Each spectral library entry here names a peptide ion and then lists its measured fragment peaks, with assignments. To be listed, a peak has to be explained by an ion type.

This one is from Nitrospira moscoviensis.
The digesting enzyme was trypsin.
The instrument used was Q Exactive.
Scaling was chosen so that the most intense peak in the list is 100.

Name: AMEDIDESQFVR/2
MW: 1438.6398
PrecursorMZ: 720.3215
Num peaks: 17
101.07 14 imm(Q)
104.05 12 imm(M)
175.09 100 a2
175.12 79 y1
203.08 57 b2
229.12 14 int DI
245.08 18 int ED
261.09 14 int ME
274.19 34 y2
332.13 14 b3
447.15 16 b4
636.34 28 y5
765.38 46 y6
880.41 78 y7
993.49 41 y8
1108.52 31 y9
1237.54 26 y10
Confidence in the match: 0.99

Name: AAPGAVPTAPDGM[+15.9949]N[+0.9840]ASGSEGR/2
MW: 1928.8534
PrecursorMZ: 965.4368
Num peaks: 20
175.12 6 y1
226.12 100 int APG
232.14 16 y2
297.16 17 b4
325.19 60 int PGAV
340.20 7 a5
368.19 34 b5
422.24 9 int PGAVP
439.27 13 a6
467.26 21 b6
505.23 6 y5
592.28 5 y6
597.74 9 y12^2+
663.31 57 y7
778.33 11 y8
982.39 20 y10
1130.48 13 y12-CH4SO
1194.47 18 y12
1399.62 43 y15-CH4SO
1463.60 39 y15
Confidence in the match: 0.99